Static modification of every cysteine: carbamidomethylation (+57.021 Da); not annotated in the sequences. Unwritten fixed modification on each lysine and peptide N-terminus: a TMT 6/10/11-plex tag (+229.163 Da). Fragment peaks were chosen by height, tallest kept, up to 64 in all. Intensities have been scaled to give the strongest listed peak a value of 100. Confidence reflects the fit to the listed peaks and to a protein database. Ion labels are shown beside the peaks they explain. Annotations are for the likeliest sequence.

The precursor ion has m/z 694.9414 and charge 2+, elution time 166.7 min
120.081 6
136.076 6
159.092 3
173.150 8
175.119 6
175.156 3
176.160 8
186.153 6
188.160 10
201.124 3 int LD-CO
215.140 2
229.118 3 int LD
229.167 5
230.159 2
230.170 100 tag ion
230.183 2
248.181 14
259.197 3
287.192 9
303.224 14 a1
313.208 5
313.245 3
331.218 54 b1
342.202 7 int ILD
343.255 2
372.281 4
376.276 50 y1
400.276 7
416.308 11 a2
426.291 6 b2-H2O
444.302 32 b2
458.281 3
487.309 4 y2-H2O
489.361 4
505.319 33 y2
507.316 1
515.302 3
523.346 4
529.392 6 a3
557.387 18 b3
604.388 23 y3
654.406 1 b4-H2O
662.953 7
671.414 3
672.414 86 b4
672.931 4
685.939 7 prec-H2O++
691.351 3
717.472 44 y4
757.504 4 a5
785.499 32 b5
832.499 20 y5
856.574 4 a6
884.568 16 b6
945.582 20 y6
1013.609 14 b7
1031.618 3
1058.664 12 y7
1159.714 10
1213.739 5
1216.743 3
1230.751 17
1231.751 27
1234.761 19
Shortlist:
1. TILDLVEK | 0.99
Molecular formula: C58[13C]8H115N11[15N]2O18
Mass error: -0.7 ppm
Share of listed intensity explained: 73%
Bonds covered: 7 of 7
Protein's organism: Homo sapiens
Measured neutral mass: 1387.868 Da

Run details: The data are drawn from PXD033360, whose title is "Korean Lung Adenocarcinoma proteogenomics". This one is from Homo sapiens. Sample conditions: material: lung tissue; clinical group: never-smoker lung adenocarcinoma without EGFR or ALK alteration; extract: tryptic peptides, high-pH reversed-phase fraction, global proteome; fraction: 14. The digestion used trypsin. Instrument: Q Exactive, HCD.